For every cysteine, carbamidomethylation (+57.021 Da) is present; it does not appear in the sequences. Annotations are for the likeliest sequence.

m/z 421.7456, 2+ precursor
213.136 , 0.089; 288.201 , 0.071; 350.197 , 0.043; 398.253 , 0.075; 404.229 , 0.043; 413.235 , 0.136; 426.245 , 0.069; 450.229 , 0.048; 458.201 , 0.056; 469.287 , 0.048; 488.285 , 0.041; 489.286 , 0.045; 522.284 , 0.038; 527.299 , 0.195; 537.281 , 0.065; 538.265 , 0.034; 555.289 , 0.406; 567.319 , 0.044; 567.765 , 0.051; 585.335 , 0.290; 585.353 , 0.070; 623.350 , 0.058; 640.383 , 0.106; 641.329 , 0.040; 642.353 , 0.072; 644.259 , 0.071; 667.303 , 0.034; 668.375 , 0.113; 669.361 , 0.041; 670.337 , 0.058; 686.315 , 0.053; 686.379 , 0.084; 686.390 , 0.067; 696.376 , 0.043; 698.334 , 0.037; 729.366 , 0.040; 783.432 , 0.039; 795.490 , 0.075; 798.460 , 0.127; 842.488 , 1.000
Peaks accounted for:
precursor+: 842.488
b5+: 555.289
y5+: 585.335
precursor-NH3++: 413.235
b6+: 668.375
y6+: 686.379
a4+: 398.253
y2+: 288.201
b4+: 426.245
b5-H2O+: 537.281
y5-H2O+: 567.319
y6-NH3+: 669.361
y4+: 488.285
b5-NH3+: 538.265
Assignment: RTPAELR 99%
PTMs: none; Molecular formula: C35H63N13O11; Matched intensity: 60%; Bonds covered: 6 of 6; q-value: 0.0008; Order taken from the database: none

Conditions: Source species: Chryseobacterium nematophagum. Conditions of this sample: material: culture supernatant (secreted proteins); time: overnight culture; extract: TCA precipitation. The peptides come from proteins digested with trypsin. Recorded on timsTOF HT.